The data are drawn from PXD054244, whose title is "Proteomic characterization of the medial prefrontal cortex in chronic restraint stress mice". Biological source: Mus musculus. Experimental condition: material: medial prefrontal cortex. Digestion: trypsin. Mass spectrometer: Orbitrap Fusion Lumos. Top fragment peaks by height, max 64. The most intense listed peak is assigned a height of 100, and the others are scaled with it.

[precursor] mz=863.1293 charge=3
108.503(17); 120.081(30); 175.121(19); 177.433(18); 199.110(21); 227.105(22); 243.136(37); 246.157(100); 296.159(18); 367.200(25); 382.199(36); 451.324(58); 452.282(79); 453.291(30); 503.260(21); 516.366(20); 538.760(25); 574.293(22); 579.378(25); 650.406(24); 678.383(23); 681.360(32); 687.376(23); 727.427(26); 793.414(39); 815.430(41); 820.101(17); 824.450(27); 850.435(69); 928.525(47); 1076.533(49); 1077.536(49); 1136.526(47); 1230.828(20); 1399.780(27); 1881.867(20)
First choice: [TMTpro]-FPEDGPELEEVLIQLAAADAR
Match confidence: almost certain
Mods: a TMTpro tag on the N-terminus
Monoisotopic mass: 2586.3502 Da
Explained intensity: 57%
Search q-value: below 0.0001
From protein: Dipeptidyl peptidase 3 (Dpp3, Q99KK7)
Protein positions: 704-724
Organism: Mus musculus
Peaks accounted for: 120.08 = Imm-F, 175.12 = y1, 199.11 = int. PE-CO, 227.11 = int. PE, 243.14 = int. EL, 246.16 = y2, 452.28 = b1, 503.26 = y5, 574.29 = y6, 678.38 = b3, 687.38 = y7, 793.41 = b4, 815.43 = y8, 850.44 = b5, 928.53 = y9, 1076.53 = b7, 1077.54 = b7 isotope